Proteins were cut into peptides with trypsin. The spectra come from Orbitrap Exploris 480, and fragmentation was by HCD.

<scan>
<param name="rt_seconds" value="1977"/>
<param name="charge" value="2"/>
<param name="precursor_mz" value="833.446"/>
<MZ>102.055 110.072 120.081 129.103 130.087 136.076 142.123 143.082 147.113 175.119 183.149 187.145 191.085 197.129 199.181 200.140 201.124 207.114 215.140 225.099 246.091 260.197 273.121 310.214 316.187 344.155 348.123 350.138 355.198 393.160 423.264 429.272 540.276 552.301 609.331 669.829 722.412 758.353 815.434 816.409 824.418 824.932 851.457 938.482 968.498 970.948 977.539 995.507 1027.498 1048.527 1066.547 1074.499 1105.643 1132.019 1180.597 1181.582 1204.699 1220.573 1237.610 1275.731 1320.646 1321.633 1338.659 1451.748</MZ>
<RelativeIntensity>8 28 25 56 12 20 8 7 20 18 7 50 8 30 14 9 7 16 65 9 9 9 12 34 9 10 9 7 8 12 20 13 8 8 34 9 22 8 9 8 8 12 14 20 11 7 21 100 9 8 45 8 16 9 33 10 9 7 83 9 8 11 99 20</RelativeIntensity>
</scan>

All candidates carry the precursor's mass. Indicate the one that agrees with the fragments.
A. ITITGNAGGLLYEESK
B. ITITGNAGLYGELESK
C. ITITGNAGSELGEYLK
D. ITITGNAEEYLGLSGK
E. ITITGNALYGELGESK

Final answer: C, ITITGNAGSELGEYLK. The b and y ions that match come to 11 for A, 11 for B, 18 for C, 10 for D and 10 for E.

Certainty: 0.99
Peak identities: 102.06 imm(E) | 129.10 y1-18 | 130.09 y1-17 | 136.08 imm(Y) | 147.11 y1 | 187.15 a2 | 197.13 b2-18 | 215.14 b2 | 260.20 y2 | 273.12 internal TGN | 310.21 b3-18 | 316.19 internal TIT | 344.16 internal TGNA | 350.14 internal GEY | 423.26 y3 | 429.27 b4 | 552.30 y4 | 609.33 y5 | 669.83 y13^2+ | 722.41 y6 | 815.43 b9 | 824.93 precursor-17^2+ | 851.46 y7 | 938.48 y8 | 995.51 y9 | 1048.53 y10-18 | 1066.55 y10 | 1180.60 y11 | 1220.57 y12-17 | 1237.61 y12 | 1320.65 y13-18 | 1321.63 y13-17 | 1338.66 y13 | 1451.75 y14